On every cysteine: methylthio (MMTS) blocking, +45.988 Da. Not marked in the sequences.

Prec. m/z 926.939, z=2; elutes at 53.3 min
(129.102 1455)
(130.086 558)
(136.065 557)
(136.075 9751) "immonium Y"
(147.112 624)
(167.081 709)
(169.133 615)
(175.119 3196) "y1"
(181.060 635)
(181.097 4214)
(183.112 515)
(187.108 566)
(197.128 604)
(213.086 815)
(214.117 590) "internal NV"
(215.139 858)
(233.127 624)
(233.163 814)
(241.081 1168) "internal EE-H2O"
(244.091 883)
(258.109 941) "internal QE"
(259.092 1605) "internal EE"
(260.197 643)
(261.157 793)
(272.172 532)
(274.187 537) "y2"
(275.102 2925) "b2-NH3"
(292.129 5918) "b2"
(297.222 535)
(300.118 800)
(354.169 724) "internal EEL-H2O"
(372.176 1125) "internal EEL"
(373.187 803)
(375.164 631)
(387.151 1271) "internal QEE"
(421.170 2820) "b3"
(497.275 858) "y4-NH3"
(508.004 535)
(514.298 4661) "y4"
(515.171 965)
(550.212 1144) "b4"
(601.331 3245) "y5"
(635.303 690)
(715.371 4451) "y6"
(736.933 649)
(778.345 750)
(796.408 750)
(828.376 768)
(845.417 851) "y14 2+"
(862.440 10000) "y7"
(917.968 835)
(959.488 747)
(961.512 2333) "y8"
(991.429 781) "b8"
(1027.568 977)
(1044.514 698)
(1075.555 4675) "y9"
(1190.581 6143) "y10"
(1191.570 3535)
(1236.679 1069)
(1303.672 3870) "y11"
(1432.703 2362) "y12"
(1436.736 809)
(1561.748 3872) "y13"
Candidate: YQEELDNVFNSPE[Methyl]VR 90%
Explained intensity: 71% | Bond coverage: 13 of 14 | Neutral mass: 1851.863 Da

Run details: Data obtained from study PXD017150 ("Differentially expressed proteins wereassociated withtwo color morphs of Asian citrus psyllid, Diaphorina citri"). The sample originates from Diaphorina citri. The study compares protein profiles of blue and non-blue (gray and yellow) color morphs of the Asian citrus psyllid, which differ in flight capacity and in how efficiently they transmit the Huanglongbing-associated bacterium. It also asks how infection with that bacterium changes the abundance of immunity-related proteins in each morph. The digest was prepared with trypsin. MS used: Q Exactive.